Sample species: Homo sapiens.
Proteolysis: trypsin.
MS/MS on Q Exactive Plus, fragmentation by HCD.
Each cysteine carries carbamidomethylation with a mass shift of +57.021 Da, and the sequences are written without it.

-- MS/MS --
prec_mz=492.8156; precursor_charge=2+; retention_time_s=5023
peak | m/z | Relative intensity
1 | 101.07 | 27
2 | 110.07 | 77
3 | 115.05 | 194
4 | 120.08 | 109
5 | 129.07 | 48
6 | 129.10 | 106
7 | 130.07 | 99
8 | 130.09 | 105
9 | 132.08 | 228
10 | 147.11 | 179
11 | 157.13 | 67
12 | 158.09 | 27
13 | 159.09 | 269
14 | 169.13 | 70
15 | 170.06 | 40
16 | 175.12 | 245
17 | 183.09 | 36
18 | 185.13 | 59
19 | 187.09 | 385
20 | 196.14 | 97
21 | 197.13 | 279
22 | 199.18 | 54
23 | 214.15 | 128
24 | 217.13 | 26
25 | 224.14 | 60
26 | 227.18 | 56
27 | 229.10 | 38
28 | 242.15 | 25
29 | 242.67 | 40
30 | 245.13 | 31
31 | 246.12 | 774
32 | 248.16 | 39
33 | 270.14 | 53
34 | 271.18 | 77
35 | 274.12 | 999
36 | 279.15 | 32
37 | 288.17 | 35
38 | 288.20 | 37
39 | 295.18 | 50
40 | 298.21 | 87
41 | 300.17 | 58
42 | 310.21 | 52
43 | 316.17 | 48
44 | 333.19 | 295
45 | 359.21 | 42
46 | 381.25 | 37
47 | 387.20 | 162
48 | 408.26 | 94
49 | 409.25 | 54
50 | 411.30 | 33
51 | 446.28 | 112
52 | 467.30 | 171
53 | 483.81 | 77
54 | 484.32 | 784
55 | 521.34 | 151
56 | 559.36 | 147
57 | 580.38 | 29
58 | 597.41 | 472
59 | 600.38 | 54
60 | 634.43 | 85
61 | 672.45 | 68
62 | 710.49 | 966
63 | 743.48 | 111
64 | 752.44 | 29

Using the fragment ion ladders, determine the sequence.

For the precursor at m/z 492.8156 in charge state 2+, the neutral mass is 983.617 Da.

y series, read from the C-terminus, starting from water plus a proton (19.018):
y1 147.11: +128.09 = K
y2 333.19: +186.08 = W
y3 446.28: +113.09 = L/I
y4 559.36: +113.08 = L/I
y5 672.45: +113.09 = L/I
y6 743.48: +71.03 = A
MH+ - last y ion: 241.14 = a gap consistent with L/I + Q

Result: [241.14 Da]ALLLWK, incomplete where a mass is shown. Each L may be isoleucine.

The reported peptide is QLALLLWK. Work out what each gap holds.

QL accounts for the 241.14 gap (calc. 241.143).
Its calculated mass is 983.617 Da, and the precursor gives 983.617.

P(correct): 99%
Peaks accounted for:
333.19  y2
159.09  immonium W
147.11  y1
521.34  b5-H2O
559.36  y4
214.15  a2
446.28  y3
743.48  y6
129.10  y1-H2O
130.09  y1-NH3
408.26  b4-H2O
298.21  int. LAL
634.43  b6-H2O
483.81  precursor-H2O^2+
672.45  y5
224.14  b2-H2O
409.25  b4-NH3
295.18  b3-H2O
316.17  y2-NH3
411.30  int. LALL
101.07  a1
242.15  b2